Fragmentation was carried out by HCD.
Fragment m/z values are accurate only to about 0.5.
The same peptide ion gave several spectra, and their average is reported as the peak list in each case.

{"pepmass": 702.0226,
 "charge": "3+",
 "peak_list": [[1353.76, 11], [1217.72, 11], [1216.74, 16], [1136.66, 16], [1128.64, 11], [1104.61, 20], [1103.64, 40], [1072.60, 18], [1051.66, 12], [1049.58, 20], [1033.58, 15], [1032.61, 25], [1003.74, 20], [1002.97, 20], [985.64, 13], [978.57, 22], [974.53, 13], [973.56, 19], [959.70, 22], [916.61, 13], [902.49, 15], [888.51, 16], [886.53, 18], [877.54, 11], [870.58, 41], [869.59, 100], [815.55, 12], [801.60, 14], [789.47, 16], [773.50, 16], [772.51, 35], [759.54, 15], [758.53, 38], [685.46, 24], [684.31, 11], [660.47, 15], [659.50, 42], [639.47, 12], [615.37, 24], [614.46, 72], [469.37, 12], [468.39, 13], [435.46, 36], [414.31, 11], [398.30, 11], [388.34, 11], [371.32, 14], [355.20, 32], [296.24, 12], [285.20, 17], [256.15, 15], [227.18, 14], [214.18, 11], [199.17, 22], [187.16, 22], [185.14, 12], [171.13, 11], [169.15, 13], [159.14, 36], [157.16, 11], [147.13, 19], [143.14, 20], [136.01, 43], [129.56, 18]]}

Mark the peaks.
y1 +K 147.13, y3 +QL 388.34, y5 +PE 614.46, y6 +A 685.46, y7 +S 772.51, y8 +P 869.59, y8++ 435.46, y9 +Y 1032.61, y10 +A 1103.64, y11 +I 1216.74, y12 +H 1353.76, y17++ 959.70, y18++ +S 1002.97, b2 +VS 187.16, b8 888.51, b10 +IA 1072.60, y3-NH3 371.32, b2-H2O 169.15, b3-H2O 256.15, a2 159.14, Y immonium 136.01, y5 13C 615.37, y7 13C 773.50, y8 13C 870.58, y9 13C 1033.58, y10 13C 1104.61, y11 13C 1217.72

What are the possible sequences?
VSSC[Carbamidomethyl]GLFHIAYPSAPEQLK (almost certain)

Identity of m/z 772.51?
For m/z 772.51, the assignment is y7: the last 7 residues (SAPEQLK), charge 1+.

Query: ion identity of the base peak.
The ion at m/z 869.59 is y8, corresponding to the last 8 residues (PSAPEQLK), charge 1+.

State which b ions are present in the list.
b2, b8 and b10.

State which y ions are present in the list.
y1, y3, y5, y6, y7, y8, y9, y10, y11, y12, y17 and y18.